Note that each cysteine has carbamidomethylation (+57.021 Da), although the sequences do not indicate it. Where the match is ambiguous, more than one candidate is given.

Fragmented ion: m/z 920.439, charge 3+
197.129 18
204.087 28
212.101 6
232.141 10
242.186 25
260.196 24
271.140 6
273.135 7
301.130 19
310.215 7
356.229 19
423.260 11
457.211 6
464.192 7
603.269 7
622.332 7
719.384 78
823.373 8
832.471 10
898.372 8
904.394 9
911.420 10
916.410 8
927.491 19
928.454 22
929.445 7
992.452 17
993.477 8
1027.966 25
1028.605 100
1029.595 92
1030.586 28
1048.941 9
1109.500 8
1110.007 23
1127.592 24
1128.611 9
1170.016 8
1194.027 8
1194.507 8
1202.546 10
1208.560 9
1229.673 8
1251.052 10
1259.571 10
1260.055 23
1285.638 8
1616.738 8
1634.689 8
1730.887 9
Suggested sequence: IKNWYAEHTSMLREDAMMEYLK (0.90)
Formula: C122H187N31O36S3 | Share of listed intensity explained: 21% | Bonds covered: 8 of 21 | Source protein: FERM domain-containing protein (DPMN_055454, A0A9D4CQT9) | Residues: 172-193 | Species: Dreissena polymorpha | Measured neutral mass: 2758.295 Da
Assignments: b_2 = 242.19 | y_2 = 260.20 | b_3 = 356.23 | y_3 = 423.26 | int NWY = 464.19 | y_16^2+ = 992.45 | y_17^2+ = 1027.97 | y_18^2+ = 1109.50 | y_19-17^2+ = 1194.03 | y_19^2+ = 1202.55 | y_20-17^2+ = 1251.05 | y_20^2+ = 1259.57 | y_13 = 1616.74

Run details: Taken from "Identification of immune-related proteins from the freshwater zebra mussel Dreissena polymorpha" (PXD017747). Material from Dreissena polymorpha was analysed. Digestion was done with trypsin. Acquisition instrument: Q Exactive HF.